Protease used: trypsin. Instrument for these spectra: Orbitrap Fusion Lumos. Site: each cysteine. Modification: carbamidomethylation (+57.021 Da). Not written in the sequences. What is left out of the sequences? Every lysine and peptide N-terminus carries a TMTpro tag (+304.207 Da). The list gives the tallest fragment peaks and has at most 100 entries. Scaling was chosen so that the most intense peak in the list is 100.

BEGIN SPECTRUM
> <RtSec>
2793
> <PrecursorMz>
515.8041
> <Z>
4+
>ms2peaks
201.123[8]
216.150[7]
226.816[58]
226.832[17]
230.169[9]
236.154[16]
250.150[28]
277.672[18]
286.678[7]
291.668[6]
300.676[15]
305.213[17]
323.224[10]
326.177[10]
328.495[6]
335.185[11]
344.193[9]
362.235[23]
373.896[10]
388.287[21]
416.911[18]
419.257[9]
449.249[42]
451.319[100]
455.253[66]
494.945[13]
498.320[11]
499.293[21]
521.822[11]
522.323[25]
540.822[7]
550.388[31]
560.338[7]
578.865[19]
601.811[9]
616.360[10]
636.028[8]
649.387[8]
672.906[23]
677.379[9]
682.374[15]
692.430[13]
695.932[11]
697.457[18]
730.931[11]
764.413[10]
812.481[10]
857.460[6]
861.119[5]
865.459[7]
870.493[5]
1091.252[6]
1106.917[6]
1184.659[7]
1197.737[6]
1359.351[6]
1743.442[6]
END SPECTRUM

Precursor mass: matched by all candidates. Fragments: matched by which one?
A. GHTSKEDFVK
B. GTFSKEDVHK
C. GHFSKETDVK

Which one? A, GHTSKEDFVK. Tally of matched b and y ions: 15 for A, 2 for B and 5 for C.

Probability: 99%
Ions assigned: y1+ at 451.319 | y2+ at 550.388 | y3+ at 697.457 | y4+ at 812.481 | y7++ at 730.931 | b1+ at 362.235 | b2+ at 499.293 | b2++ at 250.150 | b3++ at 300.676 | b4++ at 344.193 | b5++ at 560.338 | b5+++ at 373.896 | b6+++ at 416.911 | b7++ at 682.374 | b7+++ at 455.253 | b3-H2O++ at 291.668 | b4-H2O++ at 335.185 | int. SKE at 649.387 | int. KED at 677.379 | int. SKED at 764.413 | tag ion at 305.213